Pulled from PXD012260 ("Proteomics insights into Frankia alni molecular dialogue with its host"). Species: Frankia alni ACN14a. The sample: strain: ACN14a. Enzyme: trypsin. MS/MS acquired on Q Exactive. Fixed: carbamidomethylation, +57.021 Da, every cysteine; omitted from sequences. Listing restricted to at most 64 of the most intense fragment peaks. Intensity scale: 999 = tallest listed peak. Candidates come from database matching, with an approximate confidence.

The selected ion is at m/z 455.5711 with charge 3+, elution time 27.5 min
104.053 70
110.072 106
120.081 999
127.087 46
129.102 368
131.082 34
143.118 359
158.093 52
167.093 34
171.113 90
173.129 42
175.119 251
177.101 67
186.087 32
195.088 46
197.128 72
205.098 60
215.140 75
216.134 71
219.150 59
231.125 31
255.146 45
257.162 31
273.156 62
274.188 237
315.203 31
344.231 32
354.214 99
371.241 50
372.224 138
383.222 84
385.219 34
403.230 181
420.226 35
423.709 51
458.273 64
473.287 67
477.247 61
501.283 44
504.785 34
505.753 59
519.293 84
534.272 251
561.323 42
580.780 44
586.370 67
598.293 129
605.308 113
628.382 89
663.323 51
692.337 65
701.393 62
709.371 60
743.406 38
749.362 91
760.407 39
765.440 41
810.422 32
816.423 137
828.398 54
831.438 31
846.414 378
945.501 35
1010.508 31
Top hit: FGSKVPGSAMEVR
ID confidence: 99%
Modifications: none | Molecular formula: C59H97N17O18S | Monoisotopic mass: 1363.6918 Da | Error: -0.3 ppm | From protein: Glucose-6-phosphate 1-dehydrogenase (zwf, Q0RH17) | Order taken from the database: F1-G2, S3-K4
Interpreted peaks:
104.053 70 M immonium
110.072 106 unassigned
120.081 999 F immonium
127.087 46 unassigned
129.102 368 unassigned
131.082 34 unassigned
143.118 359 unassigned
158.093 52 y(1)-NH3
167.093 34 unassigned
171.113 90 unassigned
173.129 42 unassigned
175.119 251 y(1)
177.101 67 a(2)
186.087 32 unassigned
195.088 46 unassigned
197.128 72 int. VP
205.098 60 b(2)
215.140 75 unassigned
216.134 71 int. SK
219.150 59 unassigned
231.125 31 unassigned
255.146 45 int. GSK-H2O
257.162 31 y(2)-NH3
273.156 62 int. GSK
274.188 237 y(2)
315.203 31 int. SKV
344.231 32 unassigned
354.214 99 unassigned
371.241 50 unassigned
372.224 138 int. GSKV
383.222 84 unassigned
385.219 34 y(3)-H2O
403.230 181 y(3)
420.226 35 b(4)
423.709 51 y(8)^2+
458.273 64 unassigned
473.287 67 unassigned
477.247 61 unassigned
501.283 44 b(5)-H2O
504.785 34 unassigned
505.753 59 unassigned
519.293 84 b(5)
534.272 251 y(4)
561.323 42 unassigned
580.780 44 unassigned
586.370 67 unassigned
598.293 129 unassigned
605.308 113 y(5)
628.382 89 unassigned
663.323 51 unassigned
692.337 65 y(6)
701.393 62 unassigned
709.371 60 unassigned
743.406 38 unassigned
749.362 91 y(7)
760.407 39 unassigned
765.440 41 unassigned
810.422 32 unassigned
816.423 137 unassigned
828.398 54 y(8)-H2O
831.438 31 b(9)
846.414 378 y(8)
945.501 35 unassigned
1010.508 31 unassigned